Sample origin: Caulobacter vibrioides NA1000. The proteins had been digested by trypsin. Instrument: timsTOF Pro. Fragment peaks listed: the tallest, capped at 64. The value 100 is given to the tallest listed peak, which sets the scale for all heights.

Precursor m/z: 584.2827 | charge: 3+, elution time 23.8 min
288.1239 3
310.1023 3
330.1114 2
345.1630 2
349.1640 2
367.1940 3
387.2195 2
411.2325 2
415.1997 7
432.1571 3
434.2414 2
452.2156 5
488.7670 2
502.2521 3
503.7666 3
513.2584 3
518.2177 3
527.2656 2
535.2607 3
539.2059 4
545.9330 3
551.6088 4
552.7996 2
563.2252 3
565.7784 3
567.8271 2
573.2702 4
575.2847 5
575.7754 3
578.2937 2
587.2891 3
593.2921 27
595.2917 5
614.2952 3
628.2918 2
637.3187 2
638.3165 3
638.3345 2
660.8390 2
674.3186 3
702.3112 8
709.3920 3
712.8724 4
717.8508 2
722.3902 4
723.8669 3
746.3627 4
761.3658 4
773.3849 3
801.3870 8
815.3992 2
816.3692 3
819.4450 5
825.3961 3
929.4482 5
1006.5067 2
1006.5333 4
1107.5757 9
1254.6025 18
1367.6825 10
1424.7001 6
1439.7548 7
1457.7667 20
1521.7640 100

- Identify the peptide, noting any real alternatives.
  DNPGIM[Oxidation]TGEVKPEYGK (prob. 99%)

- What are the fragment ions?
  310.10 -> b3-NH3, 367.19 -> y3, 415.20 -> int(PGIM[Oxidation]), 503.77 -> y9 2+, 573.27 -> int(PGIM[Oxidation]TG), 575.28 -> y5-H2O, 593.29 -> y5, 628.29 -> b12 2+, 1006.53 -> y9, 1107.58 -> y10, 1254.60 -> y11, 1367.68 -> y12, 1424.70 -> y13, 1457.77 -> y14-CH4SO, 1521.76 -> y14

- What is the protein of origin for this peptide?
  K(+)-insensitive pyrophosphate-energized proton pump (hppA, Q9A8J0), residues 559 to 574.

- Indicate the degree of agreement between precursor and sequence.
  The calculated m/z is 584.2821, so the error is +1.1 ppm.

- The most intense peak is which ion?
  The ion y14 accounts for m/z 1521.7640: the last 14 residues (PGIMTGEVKPEYGK), charge 1+.